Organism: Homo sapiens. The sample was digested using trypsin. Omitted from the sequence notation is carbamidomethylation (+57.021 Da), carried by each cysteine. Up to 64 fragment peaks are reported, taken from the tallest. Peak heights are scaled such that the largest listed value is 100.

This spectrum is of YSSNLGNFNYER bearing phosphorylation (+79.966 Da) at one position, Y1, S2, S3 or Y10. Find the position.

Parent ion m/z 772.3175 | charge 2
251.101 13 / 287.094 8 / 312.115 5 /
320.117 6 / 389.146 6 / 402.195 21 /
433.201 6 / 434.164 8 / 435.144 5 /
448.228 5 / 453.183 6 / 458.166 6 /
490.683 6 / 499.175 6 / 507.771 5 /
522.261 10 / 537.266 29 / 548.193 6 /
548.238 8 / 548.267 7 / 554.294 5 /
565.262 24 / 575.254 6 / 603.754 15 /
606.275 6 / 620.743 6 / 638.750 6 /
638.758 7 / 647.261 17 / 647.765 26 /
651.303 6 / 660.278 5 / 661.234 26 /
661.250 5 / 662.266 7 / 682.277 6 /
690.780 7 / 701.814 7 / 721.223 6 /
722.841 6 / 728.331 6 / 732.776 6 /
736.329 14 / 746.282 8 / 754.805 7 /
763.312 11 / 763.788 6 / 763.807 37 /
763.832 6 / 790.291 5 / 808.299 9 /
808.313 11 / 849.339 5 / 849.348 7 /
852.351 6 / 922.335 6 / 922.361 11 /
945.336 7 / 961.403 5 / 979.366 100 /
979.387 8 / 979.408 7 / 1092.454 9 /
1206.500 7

The modification sits at Y10, so the peptide is YSSNLGNFNY(+79.97)ER. Agreement with b5 at 565.262, y4 at 661.234 and y7 at 979.366 is found for Y10 but not for S3. Localization to Y10 is in line with b5 at 565.262, y4 at 661.234 and y7 at 979.366; localization to S2 is not. The ions b5 at 565.262, y4 at 661.234 and y7 at 979.366 fit Y10 and not Y1.

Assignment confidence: confident
Matched peaks: 251.101 (b2), 402.195 (internal-SSNL), 434.164 (b4-H2O), 435.144 (b4-NH3), 537.266 (a5), 548.238 (b5-NH3), 565.262 (b5), 603.754 (y9++), 638.750 (y10-NH3++), 647.261 (y10++), 647.765 (y10++ isotope), 661.234 (y4), 682.277 (y11-NH3++), 690.780 (y11++), 736.329 (b7), 763.312 (prec-H2O++), 763.807 (prec-NH3++), 790.291 (y5-H2O), 808.299 (y5), 922.335 (y6), 979.366 (y7), 979.408 (b9-H2O), 1092.454 (y8), 1206.500 (y9)